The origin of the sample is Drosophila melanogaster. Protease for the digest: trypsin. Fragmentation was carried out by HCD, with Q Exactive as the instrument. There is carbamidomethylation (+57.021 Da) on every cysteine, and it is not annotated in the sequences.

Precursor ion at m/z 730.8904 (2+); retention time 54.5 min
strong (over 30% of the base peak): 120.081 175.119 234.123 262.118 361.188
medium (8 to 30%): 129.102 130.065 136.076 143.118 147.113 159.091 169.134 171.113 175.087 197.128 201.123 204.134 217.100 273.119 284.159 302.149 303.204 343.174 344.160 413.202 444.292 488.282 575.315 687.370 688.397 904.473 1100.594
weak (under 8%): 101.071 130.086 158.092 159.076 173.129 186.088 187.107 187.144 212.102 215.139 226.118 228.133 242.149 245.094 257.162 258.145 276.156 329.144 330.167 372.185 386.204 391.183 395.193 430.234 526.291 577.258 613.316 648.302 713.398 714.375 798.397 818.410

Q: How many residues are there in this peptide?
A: 14 amino acid residues.

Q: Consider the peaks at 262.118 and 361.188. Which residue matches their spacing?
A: gap=99.070; residue=valine (V); residue mass=99.068

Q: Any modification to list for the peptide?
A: No, none.

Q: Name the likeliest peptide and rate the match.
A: NFVPVSELSGQVGK (99%)

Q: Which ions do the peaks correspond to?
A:
* 147.113 = y(1)
* 204.134 = y(2)
* 303.204 = y(3)
* 488.282 = y(5)
* 575.315 = y(6)
* 688.397 = y(7)
* 904.473 = y(9)
* 1100.594 = y(11)
* 262.118 = b(2)
* 361.188 = b(3)
* 129.102 = y(1)-H2O
* 130.086 = y(1)-NH3
* 187.107 = y(2)-NH3
* 245.094 = b(2)-NH3
* 343.174 = b(3)-H2O
* 344.160 = b(3)-NH3
* 234.123 = a(2)
* 158.092 = internal GQ-CO
* 169.134 = internal VP-CO
* 173.129 = internal LS-CO
* 186.088 = internal GQ
* 197.128 = internal VP
* 201.123 = internal LS
* 228.133 = internal QV
* 258.145 = internal LSG
* 273.119 = internal SGQ
* 284.159 = internal PVS
* 330.167 = internal SEL
* 372.185 = internal SGQV
* 386.204 = internal LSGQ
* 413.202 = internal PVSE
* 613.316 = internal PVSELS
* 101.071 = immonium Q
* 120.081 = immonium F